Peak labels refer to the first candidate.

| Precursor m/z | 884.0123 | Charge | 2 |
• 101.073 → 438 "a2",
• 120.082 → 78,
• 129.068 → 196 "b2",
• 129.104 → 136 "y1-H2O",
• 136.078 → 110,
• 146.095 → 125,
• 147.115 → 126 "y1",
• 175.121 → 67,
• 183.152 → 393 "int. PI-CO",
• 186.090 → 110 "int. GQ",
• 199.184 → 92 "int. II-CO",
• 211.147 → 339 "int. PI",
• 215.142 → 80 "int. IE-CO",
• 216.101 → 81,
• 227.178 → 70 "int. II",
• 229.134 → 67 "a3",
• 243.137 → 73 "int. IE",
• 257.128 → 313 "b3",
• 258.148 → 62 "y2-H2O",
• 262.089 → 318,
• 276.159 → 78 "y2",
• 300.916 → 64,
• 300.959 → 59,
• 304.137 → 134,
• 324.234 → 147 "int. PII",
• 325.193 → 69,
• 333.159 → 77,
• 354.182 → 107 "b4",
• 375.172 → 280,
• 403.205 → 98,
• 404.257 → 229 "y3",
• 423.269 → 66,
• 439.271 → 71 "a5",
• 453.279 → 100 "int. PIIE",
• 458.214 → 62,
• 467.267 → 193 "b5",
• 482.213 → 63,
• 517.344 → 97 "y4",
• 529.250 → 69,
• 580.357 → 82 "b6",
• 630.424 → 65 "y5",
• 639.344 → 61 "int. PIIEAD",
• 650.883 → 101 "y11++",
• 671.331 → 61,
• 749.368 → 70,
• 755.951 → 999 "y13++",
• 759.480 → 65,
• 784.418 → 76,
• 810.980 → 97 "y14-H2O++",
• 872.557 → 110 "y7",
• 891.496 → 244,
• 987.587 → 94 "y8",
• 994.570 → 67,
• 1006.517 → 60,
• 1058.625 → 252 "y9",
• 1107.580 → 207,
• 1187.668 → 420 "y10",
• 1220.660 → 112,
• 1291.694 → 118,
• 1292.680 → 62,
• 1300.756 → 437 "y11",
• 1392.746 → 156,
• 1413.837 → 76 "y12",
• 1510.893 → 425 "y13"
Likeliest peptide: AGQPIIEADLELIKEK, probability 99%
Modifications: none | Molecular formula: C79H135N19O26 | Cleavages seen: 13 of 15 | Protein: PTS glucose transporter subunit IIA (ypqE, A0A1D2KY84) | Position in protein: 111-126 | Order taken from the database: A1-G2, L10-E11

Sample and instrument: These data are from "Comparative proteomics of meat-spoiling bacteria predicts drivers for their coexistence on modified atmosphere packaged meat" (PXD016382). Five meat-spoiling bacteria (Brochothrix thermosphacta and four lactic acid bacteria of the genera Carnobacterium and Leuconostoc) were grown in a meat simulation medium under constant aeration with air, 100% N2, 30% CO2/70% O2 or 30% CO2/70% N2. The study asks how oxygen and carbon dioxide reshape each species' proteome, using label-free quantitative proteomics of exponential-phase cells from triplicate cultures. Sample details: material: bacterial cells; medium: meat simulation medium; time: exponential growth phase. Digestion was done with trypsin. Fragment spectra were generated by HCD and measured on Q Exactive HF-X.